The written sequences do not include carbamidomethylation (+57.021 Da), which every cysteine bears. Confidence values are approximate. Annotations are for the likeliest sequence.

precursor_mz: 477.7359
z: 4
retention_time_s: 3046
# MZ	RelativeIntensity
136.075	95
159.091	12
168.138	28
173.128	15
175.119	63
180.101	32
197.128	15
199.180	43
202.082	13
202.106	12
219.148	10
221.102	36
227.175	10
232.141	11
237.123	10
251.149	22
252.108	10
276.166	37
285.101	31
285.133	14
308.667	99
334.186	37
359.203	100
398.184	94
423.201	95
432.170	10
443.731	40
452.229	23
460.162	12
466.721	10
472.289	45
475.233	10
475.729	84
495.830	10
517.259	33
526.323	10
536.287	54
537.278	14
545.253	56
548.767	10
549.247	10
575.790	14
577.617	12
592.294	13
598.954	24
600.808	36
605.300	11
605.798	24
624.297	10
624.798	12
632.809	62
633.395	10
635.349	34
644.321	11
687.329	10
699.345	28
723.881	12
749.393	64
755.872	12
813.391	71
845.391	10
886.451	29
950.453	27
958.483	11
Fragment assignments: 136.08 -> immonium Y, 175.12 -> y1, 197.13 -> b2-CH4SO, 202.08 -> internal-NS, 251.15 -> internal-LH, 252.11 -> internal-HN, 276.17 -> y2, 285.10 -> internal-M[Oxidation]H, 285.13 -> internal-HF, 334.19 -> b3-CH4SO, 359.20 -> y3-CH4SO, 398.18 -> b3, 423.20 -> y3, 432.17 -> internal-M[Oxidation]HF, 443.73 -> y7-CH4SO++, 466.72 -> y7-H2O++, 472.29 -> y4-CH4SO, 475.73 -> y7++, 517.26 -> a4, 536.29 -> y4, 545.25 -> b4, 575.79 -> y9++, 598.95 -> y14+++, 600.81 -> y10-CH4SO++, 605.30 -> b10++, 624.30 -> y10-NH3++, 624.80 -> y10-NH3++ isotope, 632.81 -> y10++, 635.35 -> y5-CH4SO, 644.32 -> b5, 699.35 -> y5, 723.88 -> y12-CH4SO++, 749.39 -> y6-CH4SO, 755.87 -> y12++, 813.39 -> y6, 845.39 -> b7, 886.45 -> y7-CH4SO, 950.45 -> y7, 958.48 -> b8
Best candidate: LM[Oxidation]HFVNSLHNYIM[Oxidation]TR
Reliability: 0.99
Alternative assignments: none
Intensity explained: 75% | Cleavages seen: 13 of 14 | Source protein: Gamma-tubulin complex component 5 (Tubgcp5, Q8BKN5) | Observed mass: 1906.914 Da | Stretches of unproven order: M2-H3

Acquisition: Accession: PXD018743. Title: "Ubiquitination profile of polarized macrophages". This one is from Mus musculus. Digested with trypsin. Mass spectrometer Q Exactive, fragmentation HCD.